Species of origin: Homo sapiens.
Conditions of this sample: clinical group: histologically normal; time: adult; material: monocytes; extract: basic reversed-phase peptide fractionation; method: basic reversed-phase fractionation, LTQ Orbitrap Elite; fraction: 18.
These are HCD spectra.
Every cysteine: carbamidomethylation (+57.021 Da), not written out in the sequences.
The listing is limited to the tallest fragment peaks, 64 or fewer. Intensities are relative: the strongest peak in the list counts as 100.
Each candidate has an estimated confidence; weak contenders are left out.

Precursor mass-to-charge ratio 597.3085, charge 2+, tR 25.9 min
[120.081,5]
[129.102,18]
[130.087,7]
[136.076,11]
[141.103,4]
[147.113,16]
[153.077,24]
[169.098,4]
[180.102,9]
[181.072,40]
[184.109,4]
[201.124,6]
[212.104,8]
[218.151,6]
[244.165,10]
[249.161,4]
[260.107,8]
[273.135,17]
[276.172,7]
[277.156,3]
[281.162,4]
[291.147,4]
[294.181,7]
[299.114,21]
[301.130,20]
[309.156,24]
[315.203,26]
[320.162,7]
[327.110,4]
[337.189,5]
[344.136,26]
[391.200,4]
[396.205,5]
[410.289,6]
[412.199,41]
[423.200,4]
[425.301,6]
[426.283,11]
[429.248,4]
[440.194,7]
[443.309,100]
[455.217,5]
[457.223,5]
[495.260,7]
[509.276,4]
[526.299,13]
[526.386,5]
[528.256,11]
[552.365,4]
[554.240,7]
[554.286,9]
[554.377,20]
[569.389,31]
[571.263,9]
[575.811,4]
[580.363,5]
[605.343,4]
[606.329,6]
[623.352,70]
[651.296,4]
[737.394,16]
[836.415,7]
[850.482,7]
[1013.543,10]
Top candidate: [Carbamyl]-HYINPPNPAK - firm
Precursor error: +3.0 ppm
Taxon: Homo sapiens
Residues the ladder does not order: none
Assignments: 129.102 = y1-H2O, 130.087 = y1-NH3, 136.076 = imm Y, 147.113 = y1, 153.077 = a1, 181.072 = b1, 201.124 = y2-NH3, 218.151 = y2, 309.156 = internal NPP, 315.203 = y3, 344.136 = b2, 391.200 = internal YIN, 423.200 = internal NPPN, 429.248 = y4, 457.223 = b3, 509.276 = y5-NH3, 526.299 = y5, 554.240 = b4-NH3, 571.263 = b4, 606.329 = y6-NH3, 623.352 = y6, 651.296 = b5-NH3, 737.394 = y7, 850.482 = y8, 1013.543 = y9